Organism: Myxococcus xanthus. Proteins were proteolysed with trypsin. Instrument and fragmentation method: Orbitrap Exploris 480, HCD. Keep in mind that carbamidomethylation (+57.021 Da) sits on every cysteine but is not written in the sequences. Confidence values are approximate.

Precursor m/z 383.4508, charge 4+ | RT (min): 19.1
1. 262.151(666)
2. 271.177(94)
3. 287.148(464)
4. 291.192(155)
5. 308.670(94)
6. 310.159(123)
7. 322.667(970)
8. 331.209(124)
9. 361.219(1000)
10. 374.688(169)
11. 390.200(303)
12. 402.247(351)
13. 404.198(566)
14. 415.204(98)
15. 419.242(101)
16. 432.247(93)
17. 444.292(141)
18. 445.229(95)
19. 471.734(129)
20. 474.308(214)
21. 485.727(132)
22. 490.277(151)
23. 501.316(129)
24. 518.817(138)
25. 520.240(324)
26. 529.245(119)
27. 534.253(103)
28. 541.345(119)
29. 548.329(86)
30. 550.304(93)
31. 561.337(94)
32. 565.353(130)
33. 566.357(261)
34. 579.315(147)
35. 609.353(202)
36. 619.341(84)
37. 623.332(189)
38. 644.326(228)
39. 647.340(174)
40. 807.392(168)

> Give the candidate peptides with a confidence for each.
HVAHQAYYSLVSR (prob. 0.99)

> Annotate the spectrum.
y3	361.219
b6++	322.667
y2	262.151
b7++	404.198
b5++	287.148
b9-H2O++	520.240
b6	644.326
y4	474.308
b7	807.392
b8++	485.727
b9++	529.245
b4	445.229
y5	561.337